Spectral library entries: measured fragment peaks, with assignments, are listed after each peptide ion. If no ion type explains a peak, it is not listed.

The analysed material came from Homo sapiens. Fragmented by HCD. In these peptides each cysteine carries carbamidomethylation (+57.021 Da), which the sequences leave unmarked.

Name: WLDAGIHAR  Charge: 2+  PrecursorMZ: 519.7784
[739.3843,100.0%] <y7>, [624.3583,53.9%] <y6>, [159.0917,46.5%] <immonium W>, [272.1759,43.1%] <a2>, [852.4675,32.0%] <y8>, [553.3215,25.9%] <y5>, [511.2635,18.3%] <precursor-NH3^2+>, [383.2155,14.8%] <y3>, [175.1190,14.1%] <y1>, [246.1565,10.4%] <y2>
[300.1699,6.3%] <b2>, [366.1887,6.1%] <y3-NH3>, [110.0713,5.8%] <immonium H>, [496.2996,5.5%] <y4>, [721.3749,4.6%] <y7-H2O>, [415.1952,4.4%] <b3>, [607.3277,3.9%] <y6-NH3>, [1038.5470,2.2%] <precursor>
Match probability: 0.99